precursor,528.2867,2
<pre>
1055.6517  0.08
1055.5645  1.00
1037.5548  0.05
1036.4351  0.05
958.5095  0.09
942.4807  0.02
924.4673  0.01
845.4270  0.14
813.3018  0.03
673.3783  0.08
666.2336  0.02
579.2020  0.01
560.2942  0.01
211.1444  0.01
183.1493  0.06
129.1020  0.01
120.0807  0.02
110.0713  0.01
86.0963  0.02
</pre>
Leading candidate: PLGDFRHTI
Estimated confidence: tentative, 50%
Other candidates: PLGDFRHTL [tentative, 50%]
Neutral mass: 1054.559 Da
Peak labels for the leading candidate: {"y5": 673.3783, "y7": 845.4270, "y8": 958.5095, "b2": 211.1444, "b8": 924.4673, "a2": 183.1493, "parent": 1055.5645, "imm. L/I": 86.0963, "imm. H": 110.0713, "imm. F": 120.0807}

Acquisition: Organism(s): Homo sapiens. The sample: run type: fraction series; strain: SK-N-MC expressing HLA-A*02:01; material: cells; health: Ewing sarcoma; treatment: untreated; extract: HLA class I peptides (bb7.2 immunoprecipitation); fraction: 10. Enzyme field: none; sample not digested. Measurements were performed with Orbitrap Fusion as the instrument.